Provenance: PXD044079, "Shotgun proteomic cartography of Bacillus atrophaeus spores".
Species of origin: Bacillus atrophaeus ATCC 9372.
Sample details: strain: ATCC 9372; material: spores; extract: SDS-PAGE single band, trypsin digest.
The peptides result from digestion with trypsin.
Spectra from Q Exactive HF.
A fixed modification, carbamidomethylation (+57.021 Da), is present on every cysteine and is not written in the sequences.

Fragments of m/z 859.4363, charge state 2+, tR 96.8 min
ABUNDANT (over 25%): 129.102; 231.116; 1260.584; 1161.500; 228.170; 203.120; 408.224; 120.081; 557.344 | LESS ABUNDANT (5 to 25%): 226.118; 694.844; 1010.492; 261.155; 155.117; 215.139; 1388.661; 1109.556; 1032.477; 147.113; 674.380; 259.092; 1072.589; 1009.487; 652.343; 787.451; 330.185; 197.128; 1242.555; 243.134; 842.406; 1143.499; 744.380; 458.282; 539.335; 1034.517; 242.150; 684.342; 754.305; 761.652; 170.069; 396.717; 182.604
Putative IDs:
* VMVKVEFSNFEFNK (confidence 0.99)
Modifications: none
Chemical formula: C80H120N18O22S
Precursor error: +2.0 ppm
Backbone bonds with an ion: 9 of 13
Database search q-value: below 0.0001
Observed mass: 1716.858 Da
Explained peaks:
y(1) +K	147.113
y(2) +N	261.155
y(3) +F	408.224
y(5) +FE	684.342
y(8) +FSN	1032.477
y(9) +E	1161.500
y(10) +V	1260.584
y(11) +K	1388.661
y(11) 2+	694.844
y(12) 2+ +V	744.380
b(2) +VM	231.116
b(3) +V	330.185
b(4) +K	458.282
b(5) +V	557.344
b(9)	1034.517
y(1)-H2O	129.102
y(9)-H2O	1143.499
y(10)-H2O	1242.555
b(5)-H2O	539.335
a(2)	203.120
internal VK	228.170
imm(F)	120.081